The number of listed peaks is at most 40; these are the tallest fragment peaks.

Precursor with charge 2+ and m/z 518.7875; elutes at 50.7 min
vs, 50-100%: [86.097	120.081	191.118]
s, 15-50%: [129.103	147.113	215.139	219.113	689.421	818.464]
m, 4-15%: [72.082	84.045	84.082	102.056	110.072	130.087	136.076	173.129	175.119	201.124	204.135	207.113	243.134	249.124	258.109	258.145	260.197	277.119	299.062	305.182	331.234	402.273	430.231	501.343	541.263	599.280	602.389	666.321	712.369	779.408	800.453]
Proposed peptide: AFESTVAAIK
Chance of being right: 0.99
Mods: none
Formula: C47H77N11O15
Theoretical neutral mass: 1035.5601 Da
Mass error: +0.4 ppm
Intensity explained: 78%
Bonds covered: 8 of 9
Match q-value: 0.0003
Measured neutral mass: 1035.560 Da
Order not shown by the fragments: A1-F2
Peak assignments: 72.082: Imm-V, 84.045: Imm-E-18, 84.082: Imm-K-17, 86.097: Imm-L/I, 102.056: Imm-E, 120.081: Imm-F, 129.103: y(1)-18, 130.087: y(1)-17, 147.113: y(1), 173.129: TV-28 internal, 191.118: a(2), 201.124: TV internal, 219.113: b(2), 249.124: FE-28 internal, 260.197: y(2), 277.119: FE internal, 331.234: y(3), 402.273: y(4), 501.343: y(5), 602.389: y(6), 689.421: y(7), 800.453: y(8)-18, 818.464: y(8)

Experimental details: The analysed material came from Segatella baroniae B14. The digesting enzyme was trypsin. The measurements used Q Exactive HF as the mass spectrometer and HCD for fragmentation.